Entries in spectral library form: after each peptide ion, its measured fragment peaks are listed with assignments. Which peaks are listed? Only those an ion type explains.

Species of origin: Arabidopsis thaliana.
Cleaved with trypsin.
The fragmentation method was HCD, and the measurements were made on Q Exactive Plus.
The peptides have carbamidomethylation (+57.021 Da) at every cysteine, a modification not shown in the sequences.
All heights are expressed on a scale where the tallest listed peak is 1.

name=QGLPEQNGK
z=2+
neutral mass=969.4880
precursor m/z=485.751
m/z	Height	label
101.071	0.269	a1
102.055	0.092	imm(E)
129.102	0.630	y1-H2O
130.086	0.290	y1-NH3
147.113	0.307	y1
158.093	0.203	a2
168.076	0.775	b2-H2O
169.060	0.176	b2-NH3
186.087	0.579	b2
199.106	0.189	internal PE-CO
204.134	0.243	y2
227.102	0.332	internal PE
281.160	0.347	b3-H2O
282.144	0.461	b3-NH3
299.170	0.340	b3
301.149	0.120	y3-NH3
318.176	0.299	y3
328.155	0.108	y6-NH3^2+
336.668	0.561	y6^2+
355.159	0.279	internal PEQ
428.223	0.140	y4-H2O
429.209	0.416	y4-NH3
446.234	0.316	y4
469.200	0.178	internal PEQN
476.748	0.117	precursor-H2O^2+
507.252	0.111	b5-H2O
557.265	0.163	y5-H2O
575.278	0.344	y5
654.318	0.083	y6-H2O
672.330	1.000	y6
785.413	0.075	y7
Confidence: near certain

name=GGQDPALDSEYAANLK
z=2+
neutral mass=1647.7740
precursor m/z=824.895
m/z	Height	label
101.071	1.000	imm(Q)
115.051	0.706	b2
129.102	0.234	y1-H2O
130.086	0.134	y1-NH3
136.076	0.183	imm(Y)
141.102	0.542	internal PA-CO
147.113	0.301	y1
169.097	0.944	internal PA
185.092	0.112	internal DP-CO
186.087	0.259	internal GQ
213.087	0.172	internal DP
215.114	0.172	a3
226.082	0.147	b3-NH3
243.109	0.576	b3
244.092	0.537	internal QD
257.125	0.132	internal AAN
260.197	0.213	y2
282.181	0.241	internal PAL
284.124	0.418	internal DPA
301.115	0.181	internal GQD
332.110	0.103	internal DSE
340.125	0.165	b4-H2O
341.109	0.321	b4-NH3
357.213	0.190	y3-NH3
358.135	0.505	b4
374.240	0.398	y3
380.145	0.089	internal SEY
397.209	0.583	internal DPAL
428.249	0.104	y4-NH3
445.277	0.443	y4
495.171	0.088	internal DSEY
516.314	0.399	y5
526.228	0.135	b6
613.284	0.098	internal PALDSE
639.312	0.146	b7
646.331	0.141	y12^2+
679.379	0.395	y6
808.421	0.124	y7
895.452	0.468	y8
1010.478	0.593	y9
1123.563	0.360	y10
1194.599	0.218	y11
1291.655	0.457	y12
Confidence: near certain